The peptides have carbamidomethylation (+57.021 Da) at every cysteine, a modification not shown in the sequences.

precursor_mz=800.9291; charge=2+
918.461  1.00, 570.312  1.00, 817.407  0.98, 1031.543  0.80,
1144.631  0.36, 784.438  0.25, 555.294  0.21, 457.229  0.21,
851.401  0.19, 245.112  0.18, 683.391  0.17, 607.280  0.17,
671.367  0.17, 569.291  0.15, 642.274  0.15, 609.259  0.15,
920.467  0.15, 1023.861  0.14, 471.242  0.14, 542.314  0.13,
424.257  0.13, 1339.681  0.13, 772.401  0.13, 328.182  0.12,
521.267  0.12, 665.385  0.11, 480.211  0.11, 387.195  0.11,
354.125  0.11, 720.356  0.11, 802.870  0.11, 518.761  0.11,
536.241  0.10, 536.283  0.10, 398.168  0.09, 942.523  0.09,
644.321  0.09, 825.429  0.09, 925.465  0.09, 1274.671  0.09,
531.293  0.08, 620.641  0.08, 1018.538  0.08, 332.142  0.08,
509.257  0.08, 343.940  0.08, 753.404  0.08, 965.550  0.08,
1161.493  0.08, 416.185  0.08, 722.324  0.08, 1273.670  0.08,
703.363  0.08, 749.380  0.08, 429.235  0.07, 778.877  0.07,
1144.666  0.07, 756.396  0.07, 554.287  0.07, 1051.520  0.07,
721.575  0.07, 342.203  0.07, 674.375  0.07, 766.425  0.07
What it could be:
  LDVELITPIAMEEK, probability 0.99
Molecular formula: C71H121N15O24S
Monoisotopic mass: 1599.8430 Da
Matched intensity: 56%
Backbone bonds with an ion: 8 of 13
From protein: Elongation factor Tu (tufA, Q99QM0)
Position in protein: 361-374
Neutral mass: 1599.844 Da
Order taken from the database: L1-V3, M11-K14
Peak assignments:
b3+	328.182
internal VEL	342.203
y3-H2O+	387.195
a4+	429.235
b4+	457.229
y4+	536.241
a5+	542.314
b5+	570.312
y5+	607.280
b6-H2O+	665.385
b6+	683.391
y6+	720.356
b7-H2O+	766.425
b7+	784.438
y7+	817.407
y8+	918.461
y9+	1031.543
y10+	1144.631
y11+	1273.670
y11+ isotope	1274.671

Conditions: Sample origin: Caulobacter vibrioides NA1000. The sample: strain: NA1000; medium: PYE. Enzyme: trypsin. Data acquired on timsTOF Pro.